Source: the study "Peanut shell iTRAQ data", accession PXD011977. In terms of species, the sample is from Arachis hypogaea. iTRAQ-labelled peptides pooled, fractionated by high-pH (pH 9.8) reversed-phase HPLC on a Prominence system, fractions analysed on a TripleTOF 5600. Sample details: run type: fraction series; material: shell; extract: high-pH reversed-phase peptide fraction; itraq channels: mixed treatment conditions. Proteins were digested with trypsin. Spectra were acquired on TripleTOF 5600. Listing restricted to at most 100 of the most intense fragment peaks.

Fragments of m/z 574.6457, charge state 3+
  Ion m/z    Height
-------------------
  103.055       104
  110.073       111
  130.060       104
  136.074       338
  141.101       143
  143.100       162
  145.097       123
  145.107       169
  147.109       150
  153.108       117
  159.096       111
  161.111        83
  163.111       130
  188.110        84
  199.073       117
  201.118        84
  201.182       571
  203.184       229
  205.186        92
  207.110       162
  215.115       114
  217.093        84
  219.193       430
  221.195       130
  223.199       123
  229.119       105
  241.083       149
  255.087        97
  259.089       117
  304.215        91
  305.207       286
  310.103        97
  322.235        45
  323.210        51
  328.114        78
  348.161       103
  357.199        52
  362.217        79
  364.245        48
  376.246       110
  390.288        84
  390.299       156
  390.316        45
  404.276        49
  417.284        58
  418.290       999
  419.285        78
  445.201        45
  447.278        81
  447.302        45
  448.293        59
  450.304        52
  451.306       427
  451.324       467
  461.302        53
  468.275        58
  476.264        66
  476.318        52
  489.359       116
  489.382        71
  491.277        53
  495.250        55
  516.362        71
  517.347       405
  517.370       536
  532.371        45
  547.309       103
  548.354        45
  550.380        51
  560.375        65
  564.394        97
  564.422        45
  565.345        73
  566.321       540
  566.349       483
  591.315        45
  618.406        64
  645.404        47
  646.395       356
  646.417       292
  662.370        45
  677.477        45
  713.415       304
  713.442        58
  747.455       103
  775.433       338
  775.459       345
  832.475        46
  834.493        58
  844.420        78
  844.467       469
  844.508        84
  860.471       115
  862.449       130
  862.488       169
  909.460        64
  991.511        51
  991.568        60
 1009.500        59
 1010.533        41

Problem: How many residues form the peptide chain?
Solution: It contains 9 residues.

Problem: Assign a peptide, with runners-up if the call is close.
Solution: (itraq8)-LVEESFFDK(itraq8) (prob. 99%)

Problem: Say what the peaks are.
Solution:
b1	418.290
b2	517.370
y2	566.349
b5-H2O	844.467
y1	451.324
b4	775.459
y3	713.415
b3	646.417
b5	862.488
a1	390.299
y4	860.471
a4	747.455
a2	489.382
a3	618.406
b6-H2O	991.568
a5	834.493
y3^2	357.199
y2-H2O	548.354
internal-VEES	445.201

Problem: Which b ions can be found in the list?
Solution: b1, b2, b3, b4 and b5.

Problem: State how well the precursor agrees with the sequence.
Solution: The computed m/z is 574.6572; the error is therefore -20.0 ppm.